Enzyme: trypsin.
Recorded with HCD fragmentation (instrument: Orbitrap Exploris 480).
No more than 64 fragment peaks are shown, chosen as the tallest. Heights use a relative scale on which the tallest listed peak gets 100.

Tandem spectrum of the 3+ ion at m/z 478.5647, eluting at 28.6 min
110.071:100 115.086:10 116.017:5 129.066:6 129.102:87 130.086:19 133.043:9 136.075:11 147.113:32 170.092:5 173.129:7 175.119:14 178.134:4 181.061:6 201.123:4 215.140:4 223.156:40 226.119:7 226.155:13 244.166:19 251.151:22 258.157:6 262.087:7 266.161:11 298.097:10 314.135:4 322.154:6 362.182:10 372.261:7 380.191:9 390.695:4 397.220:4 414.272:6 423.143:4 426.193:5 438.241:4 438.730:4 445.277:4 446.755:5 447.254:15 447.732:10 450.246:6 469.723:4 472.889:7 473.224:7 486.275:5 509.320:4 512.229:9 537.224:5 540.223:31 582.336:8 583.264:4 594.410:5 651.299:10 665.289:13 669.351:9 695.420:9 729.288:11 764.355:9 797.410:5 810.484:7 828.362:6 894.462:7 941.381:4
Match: HIEC[+57.0215]PQC[+57.0215]HKPK
Probability correct: 99%
Modified residues: carbamidomethylation on C4 and carbamidomethylation on C7
Theoretical neutral mass: 1432.6704 Da
Precursor mass error: +1.3 ppm
Explained intensity: 68%
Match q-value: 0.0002
Peptide ends: one end was not made by the enzyme
Order taken from the database: H1-I2
Fragment assignments: 110.071 H immonium; 129.102 y1-H2O; 223.156 a2; 147.113 y1; 540.223 b4; 251.151 b2; 244.166 y2; 130.086 y1-NH3; 226.155 y2-H2O; 266.161 internal-HK; 447.732 y7++; 362.182 b3-H2O; 651.299 internal-PQC[+57.0215]HK; 298.097 internal-C[+57.0215]H; 133.043 C(cam) immonium; 669.351 y5; 380.191 b3; 512.229 a4; 894.462 y7; 226.119 internal-PQ; 372.261 y3; 473.224 parent-NH3+++ iso1; 472.889 parent-NH3+++; 797.410 y6; 426.193 internal-C[+57.0215]HK; 390.695 y6-NH3++; 583.264 y9-H2O++; 509.320 y4